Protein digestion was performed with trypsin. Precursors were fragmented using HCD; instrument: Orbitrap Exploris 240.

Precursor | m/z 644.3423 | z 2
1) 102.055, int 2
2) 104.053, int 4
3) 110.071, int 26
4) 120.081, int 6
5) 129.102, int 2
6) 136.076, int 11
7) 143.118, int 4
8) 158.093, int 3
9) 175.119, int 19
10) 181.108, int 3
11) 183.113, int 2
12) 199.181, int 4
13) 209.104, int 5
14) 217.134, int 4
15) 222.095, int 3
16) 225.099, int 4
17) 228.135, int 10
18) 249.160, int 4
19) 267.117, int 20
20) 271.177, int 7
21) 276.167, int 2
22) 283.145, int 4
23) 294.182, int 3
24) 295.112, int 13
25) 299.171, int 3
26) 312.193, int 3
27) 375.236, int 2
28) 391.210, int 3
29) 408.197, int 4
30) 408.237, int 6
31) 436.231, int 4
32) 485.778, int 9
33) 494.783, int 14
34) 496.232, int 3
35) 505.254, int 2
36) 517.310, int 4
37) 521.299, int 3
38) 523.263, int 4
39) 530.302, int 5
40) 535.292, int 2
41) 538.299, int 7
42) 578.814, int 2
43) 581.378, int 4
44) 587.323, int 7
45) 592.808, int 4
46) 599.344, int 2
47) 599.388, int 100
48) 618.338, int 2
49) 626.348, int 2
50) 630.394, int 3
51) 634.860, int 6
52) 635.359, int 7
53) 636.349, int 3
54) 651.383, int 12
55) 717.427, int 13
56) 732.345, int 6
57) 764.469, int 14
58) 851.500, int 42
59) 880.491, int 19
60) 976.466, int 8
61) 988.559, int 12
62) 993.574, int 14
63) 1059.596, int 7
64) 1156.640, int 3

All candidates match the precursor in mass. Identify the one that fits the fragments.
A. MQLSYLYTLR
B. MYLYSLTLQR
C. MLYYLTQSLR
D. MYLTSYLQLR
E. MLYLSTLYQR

Answer: B

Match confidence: confident
Peaks accounted for: 175.119 = y1+ | 517.310 = y4+ | 630.394 = y5+ | 717.427 = y6+ | 880.491 = y7+ | 993.574 = y8+ | 1156.640 = y9+ | 295.112 = b2+ | 408.197 = b3+ | 158.093 = y1-NH3+ | 267.117 = a2+ | 104.053 = immonium M | 136.076 = immonium Y